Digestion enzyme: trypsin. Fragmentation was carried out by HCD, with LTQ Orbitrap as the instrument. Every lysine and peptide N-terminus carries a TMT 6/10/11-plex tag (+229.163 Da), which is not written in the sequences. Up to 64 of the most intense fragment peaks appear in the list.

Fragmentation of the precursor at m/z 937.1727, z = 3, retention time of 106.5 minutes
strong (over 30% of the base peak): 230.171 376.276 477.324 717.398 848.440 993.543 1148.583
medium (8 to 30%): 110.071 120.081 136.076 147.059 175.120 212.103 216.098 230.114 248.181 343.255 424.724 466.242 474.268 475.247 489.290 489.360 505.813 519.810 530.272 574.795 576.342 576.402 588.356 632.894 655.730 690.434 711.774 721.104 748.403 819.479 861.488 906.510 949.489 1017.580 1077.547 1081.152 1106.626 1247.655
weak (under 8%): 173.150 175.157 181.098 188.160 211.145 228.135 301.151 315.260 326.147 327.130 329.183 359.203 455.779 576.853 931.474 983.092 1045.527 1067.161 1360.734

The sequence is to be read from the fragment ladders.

In neutral form, the 3+ precursor at m/z 937.1727 has a mass of 2808.496 Da.

y series read C-terminus first; origin at water plus a proton (19.018):
y1 376.276: +357.258 = K(+229.16)
y2 477.324: +101.048 = T
y4 690.434: +213.110 = a mass that would fit G + R, or N + V
y5 819.479: +129.045 = E
y6 906.510: +87.031 = S
y7 993.543: +87.033 = S
y8 1106.626: +113.083 = L/I
Intact peptide (MH+) less the final y ion: 1702.88 = an unassigned stretch

b-ion series, N-terminus onward, starting at 1.007 (a proton):
b 489.290: +488.283 = a mass that would fit C + R, after taking off the terminal +229.16
b 588.356: +99.066 = V
b 717.398: +129.042 = E
b 848.440: +131.042 = M
b 949.489: +101.049 = T
b 1077.547: +128.058 = Q
b 1148.583: +71.036 = A
b 1247.655: +99.072 = V
b 1360.734: +113.079 = L/I

Between the cleavages of b 1360.734 and y 1106.626, by the precursor mass: 343.15 = an unassigned stretch

Together the steps give [gap 488.283]VEMTQAVL[gap 343.15]LSSE[gap 213.110]TK, with each open stretch written as its mass. Mass does not tell L from I, so L stands for either.

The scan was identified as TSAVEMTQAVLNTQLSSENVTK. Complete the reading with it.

Gap 488.283 -> [TMT6plex]-TSA (488.280)
Gap 343.15 -> NTQ (343.149)
Gap 213.110 -> NV (213.111)
Its calculated mass is 2808.494 Da, and the precursor gives 2808.496.

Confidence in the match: 0.99
Interpreted peaks:
- 376.276: y1 +K
- 477.324: y2 +T
- 690.434: y4 +NV
- 819.479: y5 +E
- 906.510: y6 +S
- 993.543: y7 +S
- 1106.626: y8 +L
- 489.290: b3 +TSA
- 588.356: b4 +V
- 717.398: b5 +E
- 848.440: b6 +M
- 949.489: b7 +T
- 1077.547: b8 +Q
- 1148.583: b9 +A
- 1247.655: b10 +V
- 1360.734: b11 +L
- 931.474: b7-H2O
- 212.103: int. TQ-H2O
- 216.098: int. NT
- 228.135: int. LN
- 230.114: int. TQ
- 301.151: int. TQA
- 329.183: int. LNT
- 230.171: whole tag